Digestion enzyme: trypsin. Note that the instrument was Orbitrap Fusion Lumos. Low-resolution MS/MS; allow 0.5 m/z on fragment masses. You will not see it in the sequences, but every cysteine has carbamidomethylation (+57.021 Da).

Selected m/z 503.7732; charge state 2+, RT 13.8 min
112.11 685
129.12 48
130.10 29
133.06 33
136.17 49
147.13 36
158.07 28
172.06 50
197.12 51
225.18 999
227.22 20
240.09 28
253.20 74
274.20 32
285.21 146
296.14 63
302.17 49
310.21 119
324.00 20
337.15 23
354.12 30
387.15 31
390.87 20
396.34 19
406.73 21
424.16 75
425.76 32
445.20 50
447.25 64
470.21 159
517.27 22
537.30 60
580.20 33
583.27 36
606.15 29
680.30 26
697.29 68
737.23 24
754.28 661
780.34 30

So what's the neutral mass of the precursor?
Result 1005.532 Da; calc: (m/z − 1.00728) × 2.

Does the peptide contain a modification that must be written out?
Yes; cyclisation to pyroglutamate on the N-terminus.

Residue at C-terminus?
Lysine, written K.

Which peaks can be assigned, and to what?
m/z 112.11: b1+
m/z 129.12: y1-H2O+
m/z 136.17: imm Y
m/z 147.13: y1+
m/z 240.09: b2+
m/z 310.21: y2+
m/z 424.16: b4+
m/z 470.21: y3+
m/z 537.30: b5+
m/z 583.27: y4+
m/z 680.30: b6-NH3+
m/z 697.29: b6+

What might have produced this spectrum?
(pyro)-QKLALCYK
Estimated confidence: 99%

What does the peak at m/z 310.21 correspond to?
At m/z 310.21: y2+, corresponding to the last 2 residues (YK), charge 1+.

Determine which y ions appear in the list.
y1, y2, y3 and y4.

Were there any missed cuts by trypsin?
1: after K2.

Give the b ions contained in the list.
b1, b2, b4, b5 and b6.